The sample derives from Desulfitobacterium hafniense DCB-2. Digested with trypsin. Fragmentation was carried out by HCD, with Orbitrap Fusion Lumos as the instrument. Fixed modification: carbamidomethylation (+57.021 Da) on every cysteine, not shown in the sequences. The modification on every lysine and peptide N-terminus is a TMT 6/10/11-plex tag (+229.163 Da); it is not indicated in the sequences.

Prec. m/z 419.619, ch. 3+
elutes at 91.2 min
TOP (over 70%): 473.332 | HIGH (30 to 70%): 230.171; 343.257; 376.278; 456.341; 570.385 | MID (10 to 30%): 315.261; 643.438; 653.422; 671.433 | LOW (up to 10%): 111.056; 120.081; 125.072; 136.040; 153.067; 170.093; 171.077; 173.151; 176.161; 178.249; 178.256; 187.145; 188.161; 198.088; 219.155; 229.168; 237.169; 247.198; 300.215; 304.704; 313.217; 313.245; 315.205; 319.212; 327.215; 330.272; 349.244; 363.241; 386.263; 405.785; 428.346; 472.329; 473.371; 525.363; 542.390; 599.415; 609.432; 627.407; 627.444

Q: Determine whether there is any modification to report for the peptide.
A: Nope.

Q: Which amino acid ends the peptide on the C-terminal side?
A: Lysine, i.e. K.

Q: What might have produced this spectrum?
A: LLNTLPK (confidence 0.98)

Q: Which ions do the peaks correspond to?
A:
* 376.278 = y1
* 473.332 = y2
* 237.169 = y2++
* 343.257 = b1
* 456.341 = b2
* 570.385 = b3
* 671.433 = b4
* 653.422 = b4-H2O
* 315.261 = a1
* 428.346 = a2
* 542.390 = a3
* 643.438 = a4
* 230.171 = whole tag

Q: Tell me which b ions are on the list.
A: b1, b2, b3 and b4.

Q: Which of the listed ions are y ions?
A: y1 and y2.